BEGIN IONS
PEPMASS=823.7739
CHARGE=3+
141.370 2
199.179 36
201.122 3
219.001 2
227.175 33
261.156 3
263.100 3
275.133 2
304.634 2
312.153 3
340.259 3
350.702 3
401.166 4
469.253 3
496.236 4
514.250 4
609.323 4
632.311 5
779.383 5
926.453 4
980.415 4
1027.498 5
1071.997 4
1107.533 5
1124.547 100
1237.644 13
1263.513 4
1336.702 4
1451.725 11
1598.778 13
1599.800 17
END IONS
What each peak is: 261.16 = y2 +NK | 469.25 = y4 +HA | 632.31 = y5 +Y | 779.38 = y6 +F | 926.45 = y7 +F | 1027.50 = y8 +T | 514.25 = y8(2+) | 1124.55 = y9 +P | 1237.64 = y10 +L | 1336.70 = y11 +V | 1451.73 = y12 +D | 1598.78 = y13 +F | 227.18 = b2 +LI | 340.26 = b3 +L | 1107.53 = y9-17 | 199.18 = a2 | 201.12 = int. LS | 263.10 = int. FD
Top candidate: LILSETTIFDVLPTFFYHANK [0.99]
Modifications: none; Molecular formula: C119H177N25O32; Mass error: +0.3 ppm; Matched intensity: 82%; Bonds covered: 13 of 20; Protein: Acetyl-CoA carboxylase 2 (ACACB, O00763); Location: 1266-1286; Taxon: Homo sapiens; Residues whose order the peaks leave open: S4-I8, H18-A19, N20-K21

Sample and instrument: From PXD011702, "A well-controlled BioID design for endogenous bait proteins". The material is from Homo sapiens. Conditions of this sample: strain: HCT116; material: cells; treatment: doxorubicin and biotin; dose: doxorubicin 1 µM; biotin 50 µM; time: 24 h; medium: McCoy's 5A with dialyzed FBS; extract: streptavidin enrichment of biotinylated proteins. The protease here was trypsin. The data come from Q Exactive. Fragment m/z values are singly charged equivalents where a charge could be assigned, and as recorded otherwise.